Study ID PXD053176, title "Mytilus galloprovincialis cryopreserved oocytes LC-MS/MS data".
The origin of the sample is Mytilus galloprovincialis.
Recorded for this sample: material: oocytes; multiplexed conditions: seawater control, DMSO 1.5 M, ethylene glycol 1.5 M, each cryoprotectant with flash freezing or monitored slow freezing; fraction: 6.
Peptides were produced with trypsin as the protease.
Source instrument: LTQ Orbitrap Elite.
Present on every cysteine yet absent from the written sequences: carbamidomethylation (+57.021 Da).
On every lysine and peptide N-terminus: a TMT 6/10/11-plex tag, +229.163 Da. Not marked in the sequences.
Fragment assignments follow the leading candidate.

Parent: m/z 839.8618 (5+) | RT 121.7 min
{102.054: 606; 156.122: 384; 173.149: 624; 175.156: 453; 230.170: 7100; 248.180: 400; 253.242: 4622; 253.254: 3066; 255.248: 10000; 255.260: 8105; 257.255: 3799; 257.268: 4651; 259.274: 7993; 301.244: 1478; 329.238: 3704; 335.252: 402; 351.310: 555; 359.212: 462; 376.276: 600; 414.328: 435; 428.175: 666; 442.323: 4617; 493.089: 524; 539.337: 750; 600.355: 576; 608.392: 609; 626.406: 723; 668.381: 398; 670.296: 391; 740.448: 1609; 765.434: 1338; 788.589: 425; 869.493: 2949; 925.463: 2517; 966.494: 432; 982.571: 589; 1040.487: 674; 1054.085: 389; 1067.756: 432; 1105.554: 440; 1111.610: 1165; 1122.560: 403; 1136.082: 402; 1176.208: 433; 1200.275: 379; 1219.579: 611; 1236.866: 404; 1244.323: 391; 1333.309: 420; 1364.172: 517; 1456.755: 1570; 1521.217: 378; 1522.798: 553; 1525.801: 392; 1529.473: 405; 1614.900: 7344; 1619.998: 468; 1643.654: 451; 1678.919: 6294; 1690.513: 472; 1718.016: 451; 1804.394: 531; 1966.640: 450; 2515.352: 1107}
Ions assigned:
ion	m/z
y1	376.28
y2	539.34
y3	668.38
y4	765.43
y5	925.46
y6	1040.49
y11(2+)	966.49
b1	329.24
b2	442.32
b4	626.41
b5	740.45
b6	869.49
b7	982.57
b8	1111.61
b4-H2O	608.39
a1	301.24
a2	414.33
int PSNE	428.18
imm E	102.05
tag ion	230.17
ID: VLPSNEIEPEKKPDFCNKLDCPEYK (99%)
Mods: only the fixed ones | Formula: C174[13C]20H309N38[15N]5O54S2 | Monoisotopic mass: 4194.2719 Da | Bonds covered: 14 of 24 | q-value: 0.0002